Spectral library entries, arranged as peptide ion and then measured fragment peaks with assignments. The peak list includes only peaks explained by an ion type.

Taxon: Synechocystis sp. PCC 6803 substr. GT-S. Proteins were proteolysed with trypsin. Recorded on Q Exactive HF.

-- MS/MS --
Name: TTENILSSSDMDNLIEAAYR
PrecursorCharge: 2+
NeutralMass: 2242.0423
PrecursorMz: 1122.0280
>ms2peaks
[1797.866,0.067] [y16]
[1684.785,0.736] [y15]
[1667.773,0.064] [y15-18+i]
[1666.778,0.052] [y15-18]
[1571.700,1.000] [y14]
[1554.688,0.080] [y14-18+i]
[1553.690,0.060] [y14-18]
[1521.672,0.035] [b14]
[1484.666,0.483] [y13]
[1397.636,0.361] [y12]
[1310.604,0.206] [y11]
[1195.577,0.177] [y10]
[1064.536,0.157] [y9]
[949.510,0.187] [y8]
[835.467,0.069] [y7]
[759.386,0.062] [b7]
[742.365,0.042] [b7-17]
[722.382,0.198] [y6]
[672.356,0.160] [b6]
[655.334,0.115] [b6-17]
[654.345,0.096] [b6-18]
[609.298,0.420] [y5]
[559.271,0.502] [b5]
[542.247,0.229] [b5-17]
[541.261,0.131] [b5-18]
[531.276,0.194] [a5]
[480.256,0.295] [y4]
[458.224,0.052] [int. TENI]
[446.187,0.375] [b4]
[429.161,0.041] [b4-17]
[428.176,0.067] [b4-18]
[409.218,0.216] [y3]
[357.176,0.082] [int. ENI]
[345.140,0.071] [int. TEN]
[341.218,0.048] [int. NIL]
[338.182,0.188] [y2]
[332.145,0.047] [b3]
[314.134,0.068] [b3-18]
[244.092,0.081] [int. EN]
[228.134,0.076] [int. NI]
[203.102,0.086] [b2]
[200.139,0.045] [int. NI-28]
[185.092,0.059] [b2-18]
[175.117,0.094] [y1]
Match probability: 99%

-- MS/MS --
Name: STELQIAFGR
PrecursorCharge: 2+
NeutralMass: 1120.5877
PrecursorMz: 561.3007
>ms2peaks
[933.516,0.419] [y8]
[804.471,0.539] [y7]
[691.388,0.867] [y6]
[674.358,0.070] [y6-17]
[563.332,1.000] [y5]
[559.272,0.069] [b5]
[450.246,0.946] [y4]
[433.215,0.055] [y4-17]
[431.212,0.143] [b4]
[413.202,0.056] [b4-18]
[403.218,0.056] [a4]
[379.209,0.345] [y3]
[371.191,0.057] [int. ELQ]
[353.180,0.184] [int. ELQ-18]
[318.129,0.449] [b3]
[300.119,0.714] [b3-18]
[243.133,0.074] [int. EL]
[242.148,0.071] [int. LQ]
[232.140,0.274] [y2]
[231.097,0.041] [int. TE]
[225.124,0.045] [int. EL-18]
[215.139,0.105] [int. EL-28]
[203.102,0.043] [int. TE-28]
[189.087,0.407] [b2]
[175.119,0.323] [y1]
[171.076,0.557] [b2-18]
[161.092,0.294] [a2]
[112.087,0.054] [immonium R-17]
[102.055,0.280] [immonium E]
[101.071,0.131] [immonium Q]
[86.097,0.497] [immonium L/I]
[84.045,0.057] [immonium E-18]
Match probability: 99%

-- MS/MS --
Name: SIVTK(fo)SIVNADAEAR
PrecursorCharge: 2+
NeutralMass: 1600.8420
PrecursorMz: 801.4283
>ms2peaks
[1401.734,0.145] [y13]
[1302.665,0.484] [y12]
[1201.618,0.278] [y11]
[1045.527,1.000] [y10]
[958.494,0.399] [y9]
[845.410,0.980] [y8]
[746.341,0.709] [y7]
[739.434,0.055] [b7-18]
[701.374,0.047] [y13^2]
[692.864,0.057] [y13-18^2+i]
[692.367,0.052] [y13-18^2]
[651.834,0.085] [y12^2]
[644.365,0.061] [b6]
[632.297,0.205] [y6]
[626.348,0.106] [b6-18]
[601.316,0.042] [y11^2]
[561.262,0.164] [y5]
[557.329,0.107] [b5]
[539.320,0.220] [b5-18]
[458.262,0.049] [int. TK(fo)SI]
[446.235,0.205] [y4]
[444.245,0.062] [int. VTK(fo)S]
[401.239,0.129] [b4]
[383.228,0.182] [b4-18]
[375.198,0.059] [y3]
[357.212,0.094] [int. VTK(fo)]
[345.177,0.074] [int. TK(fo)S]
[339.203,0.173] [int. VTK(fo)-18]
[327.166,0.079] [int. TK(fo)S-18]
[300.191,0.235] [b3]
[258.145,0.224] [int. TK(fo)]
[246.156,0.177] [y2]
[244.129,0.040] [int. K(fo)S]
[240.134,0.070] [int. TK(fo)-18]
[201.123,0.792] [b2]
[175.119,0.189] [y1]
[173.128,0.385] [a2]
Match probability: 90%